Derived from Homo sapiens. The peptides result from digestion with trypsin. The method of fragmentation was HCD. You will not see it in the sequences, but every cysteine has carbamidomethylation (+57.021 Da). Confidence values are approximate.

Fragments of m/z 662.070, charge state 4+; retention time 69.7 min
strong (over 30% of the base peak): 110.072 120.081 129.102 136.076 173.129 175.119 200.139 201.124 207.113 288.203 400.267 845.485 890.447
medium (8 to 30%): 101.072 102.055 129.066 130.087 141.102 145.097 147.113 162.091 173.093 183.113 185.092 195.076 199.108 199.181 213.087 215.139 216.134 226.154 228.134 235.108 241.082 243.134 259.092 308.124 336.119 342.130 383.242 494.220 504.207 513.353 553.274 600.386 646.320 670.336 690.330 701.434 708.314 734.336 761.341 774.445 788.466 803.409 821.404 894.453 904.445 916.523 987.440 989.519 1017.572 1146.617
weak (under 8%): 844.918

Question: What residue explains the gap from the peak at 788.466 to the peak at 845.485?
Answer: Delta = 57.019; match: glycine (G) (residue mass 57.021).

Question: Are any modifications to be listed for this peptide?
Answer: Yes, specifically oxidation on M8.

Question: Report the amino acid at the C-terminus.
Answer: R, arginine.

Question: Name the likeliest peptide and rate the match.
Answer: SFSKEELM[Oxidation]SSDLEETAGSTSIPKR
Confidence: very high

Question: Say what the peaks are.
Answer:
* 102.06 = E immonium
* 120.08 = F immonium
* 175.12 = y1
* 207.11 = a2
* 235.11 = b2
* 383.24 = y3-17
* 400.27 = y3
* 513.35 = y4
* 600.39 = y5
* 701.43 = y6
* 708.31 = b6
* 788.47 = y7
* 821.40 = b7
* 845.49 = y8
* 904.45 = b8-64
* 916.52 = y9
* 1017.57 = y10
* 1146.62 = y11